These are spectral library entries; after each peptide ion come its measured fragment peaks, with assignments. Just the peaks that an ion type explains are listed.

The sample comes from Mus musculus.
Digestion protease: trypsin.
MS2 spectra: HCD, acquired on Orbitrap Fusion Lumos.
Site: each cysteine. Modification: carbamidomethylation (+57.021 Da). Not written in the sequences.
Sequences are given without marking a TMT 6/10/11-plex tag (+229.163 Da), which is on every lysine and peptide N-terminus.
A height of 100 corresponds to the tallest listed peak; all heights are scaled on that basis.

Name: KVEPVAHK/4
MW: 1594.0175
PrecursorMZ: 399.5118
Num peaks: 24
169.133 4 PV-CO internal
181.108 2 AH-CO internal
197.128 1 PV internal
209.103 3 AH internal
230.170 33 tag ion
257.171 23 y2 2+
292.690 3 y3 2+
294.218 15 b1 2+
343.752 30 b2 2+
359.249 2 y1-NH3
376.276 63 y1
408.273 100 b3 2+
456.799 52 b4 2+
495.324 2 y2-H2O
506.334 24 b5 2+
513.334 26 y2
541.852 6 b6 2+
584.371 16 y3
587.428 4 b1
683.435 2 y4
686.495 2 b2
780.491 2 y5
787.543 2 a3
815.538 6 b3
Confidence: very high

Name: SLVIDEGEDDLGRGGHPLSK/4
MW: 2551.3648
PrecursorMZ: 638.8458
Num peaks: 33
183.149 27 PL-CO internal
211.144 7 PL internal
229.118 4 ID internal
230.170 27 tag ion
245.077 5 DE internal
317.202 11 b1
337.226 13 y4 2+
376.276 38 y1
402.292 6 a2
430.287 39 b2
463.308 100 y2
501.360 7 a3
529.355 72 b3
569.338 5 y9 2+
576.392 44 y3
625.880 14 y10 2+
642.439 23 b4
673.444 39 y4
683.394 10 y11 2+
740.907 11 y12 2+
741.409 12 y12 2+ M+1
757.465 47 b5
805.426 4 y13 2+
805.929 6 y13 2+ M+1
833.938 16 y14 2+
871.941 20 b15 2+
886.508 10 b6
898.459 5 y15 2+
940.470 22 b16 2+
940.972 38 b16 2+ M+1
955.973 10 y16 2+
1187.599 5 b9
1302.624 9 b10
Confidence: very high

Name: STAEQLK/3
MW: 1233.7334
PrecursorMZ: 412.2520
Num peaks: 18
173.092 2 TA internal
230.170 28 tag ion
317.202 5 b1
359.249 2 y1-NH3
376.276 100 y1
390.255 4 a2
400.239 9 b2-H2O
418.250 16 b2
461.292 27 a3
471.276 2 b3-H2O
489.287 38 b3
489.359 43 y2
590.334 12 a4
600.391 16 y3-NH3
617.418 3 y3
618.329 22 b4
718.392 5 a5
746.387 6 b5
Confidence: very high

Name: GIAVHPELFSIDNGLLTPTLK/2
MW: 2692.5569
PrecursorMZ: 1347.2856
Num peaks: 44
199.108 3 TP internal
227.102 8 PE internal
230.170 27 tag ion
235.119 6 HP internal
287.192 10 b1
340.187 10 PEL internal
372.281 18 a2
376.276 33 y1
400.183 3 IDNG internal
400.276 29 b2
443.318 10 a3
471.313 92 b3
487.255 2 PELF internal
489.360 16 y2
542.386 26 a4
570.381 100 b4
572.395 2 y3-H2O
574.287 3 PELFS internal
590.407 4 y3
631.858 5 b10-H2O 2+
640.864 3 b10 2+
641.365 4 b10 2+ M+1
669.450 5 y4-H2O
679.445 34 a5
687.460 87 y4
707.440 64 b5
788.507 26 y5
840.451 4 b14 2+
901.591 11 y6
905.540 4 a7
933.534 12 b7
1014.675 3 y7
1018.624 5 a8
1046.618 9 b8
1054.094 3 y17-NH3 2+
1071.696 6 y8
1165.692 3 a9
1185.739 8 y9
1193.686 6 b9
1262.708 4 b10-H2O
1300.767 4 y10
1508.827 4 b12
1509.830 7 b12 M+1
1990.097 2 b17-NH3
Confidence: very high

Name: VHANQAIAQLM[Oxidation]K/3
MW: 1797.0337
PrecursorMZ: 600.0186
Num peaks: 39
200.103 5 QA internal
230.170 18 tag ion
233.652 9 b2 2+
243.109 2 NQ internal
269.171 6 b3 2+
301.244 5 a1
313.187 3 QAI internal
326.193 36 b4 2+
329.239 10 b1
376.276 24 y1
381.217 3 b5-H2O 2+
381.709 14 b5-NH3 2+
390.222 100 b5 2+
417.227 12 b6-NH3 2+
425.740 61 b6 2+
438.303 3 a2
459.313 35 y2-CH4SO
466.298 25 b2
482.283 5 b7 2+
517.801 3 b8 2+
523.311 19 y2
537.335 15 b3
572.397 27 y3-CH4SO
636.395 15 y3
651.378 28 b4
700.456 17 y4-CH4SO
747.428 4 y4-NH3
751.440 4 a5
764.453 8 y4
771.492 34 y5-CH4SO
779.436 17 b5
822.478 5 a6
833.447 2 b6-NH3
835.491 12 y5
850.473 23 b6
884.576 8 y6-CH4SO
955.613 3 y7-CH4SO
963.557 7 b7
1034.594 5 b8
Confidence: very high

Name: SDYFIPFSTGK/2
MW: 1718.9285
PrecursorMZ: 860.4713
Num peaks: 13
120.081 12 F immonium
136.076 7 Y immonium
230.170 100 tag ion
376.276 48 y1
432.229 18 b2
433.297 7 y2
595.293 14 b3
621.376 4 y4
714.366 13 a4
742.361 26 b4
827.448 4 a5
855.443 9 b5
865.499 32 y6
Confidence: very high